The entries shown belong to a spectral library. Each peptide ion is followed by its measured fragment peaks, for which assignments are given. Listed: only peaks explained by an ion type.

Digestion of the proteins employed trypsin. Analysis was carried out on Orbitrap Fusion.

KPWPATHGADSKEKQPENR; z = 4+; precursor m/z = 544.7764
<pre>
ion 159.091: 8 = imm(W)
ion 175.118: 9 = y1
ion 226.154: 11 = b2
ion 256.144: 38 = int PW-CO
ion 258.131: 10 = y4²⁺
ion 284.139: 27 = int PW
ion 289.160: 15 = y2
ion 313.155: 8 = y5-H2O²⁺
ion 412.234: 8 = b3
ion 418.204: 7 = y3
ion 515.256: 100 = y4
ion 554.619: 9 = b15³⁺
ion 588.957: 16 = y16³⁺
ion 643.315: 28 = y5
ion 651.322: 11 = y11²⁺
ion 663.360: 9 = b6-H2O
ion 679.834: 28 = y12²⁺
ion 681.374: 11 = b6
ion 748.364: 11 = y13²⁺
ion 748.871: 11 = y13²⁺ iso1
ion 771.409: 15 = y6
ion 798.884: 8 = y14²⁺
ion 799.390: 14 = y14²⁺ iso1
ion 873.924: 8 = y16-H2O²⁺
ion 874.426: 11 = y16-NH3²⁺
ion 882.932: 35 = y16²⁺
ion 900.451: 16 = y7
ion 975.973: 9 = y17²⁺
ion 1115.582: 7 = y9
</pre>
Assignment confidence: high, 99%

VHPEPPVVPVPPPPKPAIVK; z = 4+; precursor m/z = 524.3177
<pre>
ion 129.102: 15 = y1-H2O
ion 130.086: 6 = y1-NH3
ion 147.112: 14 = y1
ion 167.117: 9 = int PP-CO
ion 169.133: 39 = int PV-CO
ion 195.112: 20 = int PP
ion 197.128: 23 = int PV
ion 199.107: 7 = int PE-CO
ion 227.102: 9 = int PE
ion 237.134: 31 = b2
ion 246.180: 8 = y2
ion 280.645: 9 = b5²⁺
ion 282.181: 5 = int PAI
ion 294.181: 35 = int PPV
ion 324.155: 33 = int PEP
ion 329.170: 11 = b6²⁺
ion 334.187: 4 = b3
ion 376.754: 6 = y7²⁺
ion 391.233: 5 = int PVPP
ion 393.249: 12 = int PPVV
ion 420.259: 5 = int PPPK
ion 425.281: 62 = y8²⁺
ion 463.229: 40 = b4
ion 473.807: 59 = y9²⁺
ion 520.276: 22 = int PEPPV
ion 522.333: 100 = y10²⁺
ion 527.354: 17 = y5
ion 560.282: 41 = b5
ion 604.380: 7 = int PPKPAI
ion 619.344: 7 = int PEPPVV
ion 728.408: 7 = a7
ion 752.502: 27 = y7
ion 756.402: 54 = b7
ion 849.554: 64 = y8
ion 855.470: 7 = b8
ion 946.607: 30 = y9
ion 1043.660: 20 = y10
</pre>
Assignment confidence: high, 99%